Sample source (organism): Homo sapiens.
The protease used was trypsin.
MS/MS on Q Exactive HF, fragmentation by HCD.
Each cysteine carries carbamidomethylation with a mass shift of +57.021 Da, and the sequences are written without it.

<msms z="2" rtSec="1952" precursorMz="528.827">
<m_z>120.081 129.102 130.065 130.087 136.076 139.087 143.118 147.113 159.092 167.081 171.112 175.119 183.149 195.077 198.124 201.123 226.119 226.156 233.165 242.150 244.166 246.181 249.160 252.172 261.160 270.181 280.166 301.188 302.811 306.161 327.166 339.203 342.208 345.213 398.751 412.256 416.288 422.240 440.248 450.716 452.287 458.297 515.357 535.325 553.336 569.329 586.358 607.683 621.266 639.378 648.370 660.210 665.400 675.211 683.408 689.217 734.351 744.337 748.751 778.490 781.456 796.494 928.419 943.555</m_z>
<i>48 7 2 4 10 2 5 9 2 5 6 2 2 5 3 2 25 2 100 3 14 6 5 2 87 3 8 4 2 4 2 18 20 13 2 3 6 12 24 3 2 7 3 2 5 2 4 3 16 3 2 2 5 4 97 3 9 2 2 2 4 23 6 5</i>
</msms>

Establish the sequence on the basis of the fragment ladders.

The uncharged mass of the precursor at m/z 528.827 (2+) is 1055.639 Da.

Start at 19.018 (water plus a proton) and follow the y series from the C-terminus:
y1 147.113: +128.095 = K
y2 244.166: +97.053 = P
y3 345.213: +101.047 = T
y4 458.297: +113.084 = L/I
y5 586.358: +128.061 = Q
y6 683.408: +97.050 = P
y7 796.494: +113.086 = L/I
y8 943.555: +147.061 = F
Delta mass, final y ion to intact peptide (MH+): 113.09 = L/I

The matched peptide reads LFIPQITPK and has a calculated mass of 1055.638 Da. The steps do not tell L from I, so the letters chosen there are not shown by the ladders.

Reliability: almost certain, 99%
Marked peaks: 120.081 -> imm(F) | 129.102 -> y1-H2O | 130.087 -> y1-NH3 | 147.113 -> y1 | 198.124 -> internal PQ-CO | 226.119 -> internal PQ | 226.156 -> y2-H2O | 233.165 -> a2 | 242.150 -> internal QI | 244.166 -> y2 | 261.160 -> b2 | 339.203 -> internal IPQ | 342.208 -> y6 2+ | 345.213 -> y3 | 398.751 -> y7 2+ | 440.248 -> internal PQIT | 452.287 -> internal IPQI | 458.297 -> y4 | 569.329 -> y5-NH3 | 586.358 -> y5 | 665.400 -> y6-H2O | 683.408 -> y6 | 778.490 -> y7-H2O | 796.494 -> y7 | 943.555 -> y8